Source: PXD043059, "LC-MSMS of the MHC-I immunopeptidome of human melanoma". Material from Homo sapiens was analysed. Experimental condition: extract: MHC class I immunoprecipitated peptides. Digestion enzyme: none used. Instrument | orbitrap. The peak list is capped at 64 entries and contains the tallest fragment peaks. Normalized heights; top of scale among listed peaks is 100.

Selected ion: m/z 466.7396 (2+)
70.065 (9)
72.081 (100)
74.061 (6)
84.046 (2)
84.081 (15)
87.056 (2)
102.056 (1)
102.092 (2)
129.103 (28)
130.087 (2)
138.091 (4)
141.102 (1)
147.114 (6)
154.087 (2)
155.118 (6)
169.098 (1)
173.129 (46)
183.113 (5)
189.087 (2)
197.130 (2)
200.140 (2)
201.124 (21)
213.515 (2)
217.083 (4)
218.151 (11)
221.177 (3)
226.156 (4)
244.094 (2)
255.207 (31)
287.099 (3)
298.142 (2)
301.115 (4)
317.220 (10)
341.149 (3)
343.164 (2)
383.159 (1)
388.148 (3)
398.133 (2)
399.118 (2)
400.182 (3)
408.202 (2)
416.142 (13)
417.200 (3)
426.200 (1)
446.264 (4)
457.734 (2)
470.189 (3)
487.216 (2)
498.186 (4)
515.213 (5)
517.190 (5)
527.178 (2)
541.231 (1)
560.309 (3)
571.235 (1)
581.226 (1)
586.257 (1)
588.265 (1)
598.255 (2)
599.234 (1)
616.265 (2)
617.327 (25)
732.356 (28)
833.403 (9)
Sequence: VTDGNEVAK
Assignment confidence: 0.99
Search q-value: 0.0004
From protein: Adenosine 5'-monophosphoramidase HINT2 (HINT2, Q9BX68)
Organism: Homo sapiens
Precursor neutral mass: 931.465 Da
Order not shown by the fragments: none
Identified fragments:
imm V: 72.081
imm T: 74.061
imm E-H2O: 84.046
imm K-NH3: 84.081
imm N: 87.056
imm E: 102.056
y1-H2O: 129.103
y1-NH3: 130.087
y1: 147.114
a2: 173.129
b2-H2O: 183.113
int TD-CO: 189.087
y2-H2O: 200.140
b2: 201.124
int TD: 217.083
y2: 218.151
int NE: 244.094
int DGN: 287.099
b3-H2O: 298.142
int GNE: 301.115
y3: 317.220
int NEV: 343.164
int TDGN: 388.148
int GNEV: 400.182
y8-H2O^2: 408.202
int DGNE: 416.142
y8^2: 417.200
y4: 446.264
prec-H2O^2: 457.734
b5-NH3: 470.189
b5: 487.216
y5: 560.309
a6: 588.265
b6-H2O: 598.255
b6-NH3: 599.234
b6: 616.265
y6: 617.327
y7: 732.356
y8: 833.403